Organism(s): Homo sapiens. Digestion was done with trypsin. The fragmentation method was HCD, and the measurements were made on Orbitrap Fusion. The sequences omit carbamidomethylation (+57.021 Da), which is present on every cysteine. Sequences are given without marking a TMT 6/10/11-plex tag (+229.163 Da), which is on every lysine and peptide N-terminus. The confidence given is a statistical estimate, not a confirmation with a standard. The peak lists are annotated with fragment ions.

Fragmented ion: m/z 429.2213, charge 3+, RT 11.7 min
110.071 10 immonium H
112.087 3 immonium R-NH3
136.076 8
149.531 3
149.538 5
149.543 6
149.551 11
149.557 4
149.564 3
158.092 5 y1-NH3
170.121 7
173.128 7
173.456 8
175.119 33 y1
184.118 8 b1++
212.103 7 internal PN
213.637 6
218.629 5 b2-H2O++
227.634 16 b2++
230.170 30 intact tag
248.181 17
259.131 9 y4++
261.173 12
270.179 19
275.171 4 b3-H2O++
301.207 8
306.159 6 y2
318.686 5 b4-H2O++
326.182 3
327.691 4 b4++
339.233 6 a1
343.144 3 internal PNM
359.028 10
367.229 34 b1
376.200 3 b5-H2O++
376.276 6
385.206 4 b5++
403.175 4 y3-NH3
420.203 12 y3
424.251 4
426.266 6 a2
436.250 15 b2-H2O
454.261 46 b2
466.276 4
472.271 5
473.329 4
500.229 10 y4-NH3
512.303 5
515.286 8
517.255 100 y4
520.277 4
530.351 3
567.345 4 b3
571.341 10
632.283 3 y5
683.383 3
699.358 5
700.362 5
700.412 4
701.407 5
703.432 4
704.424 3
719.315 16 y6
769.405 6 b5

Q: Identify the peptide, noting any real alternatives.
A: {"HSLSDPNMR": "99%"}

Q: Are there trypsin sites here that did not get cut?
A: No site was missed.

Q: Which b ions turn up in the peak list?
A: b1, b2, b3, b4 and b5.